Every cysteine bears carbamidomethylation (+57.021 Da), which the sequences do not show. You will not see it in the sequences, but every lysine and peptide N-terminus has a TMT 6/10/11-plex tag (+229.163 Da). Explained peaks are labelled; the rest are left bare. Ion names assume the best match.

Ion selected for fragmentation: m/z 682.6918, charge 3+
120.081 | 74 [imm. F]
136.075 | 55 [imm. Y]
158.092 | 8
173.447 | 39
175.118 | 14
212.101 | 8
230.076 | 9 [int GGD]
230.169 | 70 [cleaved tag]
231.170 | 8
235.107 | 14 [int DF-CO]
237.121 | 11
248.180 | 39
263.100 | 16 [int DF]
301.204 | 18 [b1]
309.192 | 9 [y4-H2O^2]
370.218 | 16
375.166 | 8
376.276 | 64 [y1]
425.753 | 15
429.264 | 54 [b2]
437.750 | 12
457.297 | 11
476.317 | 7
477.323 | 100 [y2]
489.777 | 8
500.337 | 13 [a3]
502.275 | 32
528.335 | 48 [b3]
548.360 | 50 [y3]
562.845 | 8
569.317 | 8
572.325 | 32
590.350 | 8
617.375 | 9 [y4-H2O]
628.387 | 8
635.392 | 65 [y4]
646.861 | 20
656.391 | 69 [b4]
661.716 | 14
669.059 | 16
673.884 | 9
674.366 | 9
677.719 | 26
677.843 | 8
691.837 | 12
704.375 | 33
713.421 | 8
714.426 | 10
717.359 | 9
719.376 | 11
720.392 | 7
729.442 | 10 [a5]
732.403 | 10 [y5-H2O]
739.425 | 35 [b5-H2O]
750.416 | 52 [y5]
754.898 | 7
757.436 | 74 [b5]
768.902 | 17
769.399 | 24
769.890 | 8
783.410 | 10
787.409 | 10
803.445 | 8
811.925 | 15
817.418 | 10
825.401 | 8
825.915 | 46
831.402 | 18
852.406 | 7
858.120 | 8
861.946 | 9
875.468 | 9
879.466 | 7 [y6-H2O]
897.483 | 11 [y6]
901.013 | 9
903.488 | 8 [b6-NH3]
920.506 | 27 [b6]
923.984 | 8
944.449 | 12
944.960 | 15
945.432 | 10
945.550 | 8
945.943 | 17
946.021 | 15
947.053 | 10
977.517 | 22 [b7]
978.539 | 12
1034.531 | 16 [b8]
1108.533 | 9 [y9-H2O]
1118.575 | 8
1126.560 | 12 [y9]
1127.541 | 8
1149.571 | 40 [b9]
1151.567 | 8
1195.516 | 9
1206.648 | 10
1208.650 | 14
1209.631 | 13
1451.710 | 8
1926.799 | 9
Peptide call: AQVQTYGGDFDSATK (99%)
Mods: only the fixed ones
Calculated monoisotopic mass: 2045.0471 Da
Mass error: +3.1 ppm
Neutral mass: 2045.054 Da
Stretches of unproven order: none

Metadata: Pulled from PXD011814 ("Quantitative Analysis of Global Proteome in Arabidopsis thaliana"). Sample origin: Arabidopsis thaliana. Sample conditions: material: seedling. Peptides were produced with trypsin as the protease. Tandem mass spectra were obtained on Q Exactive by means of HCD fragmentation.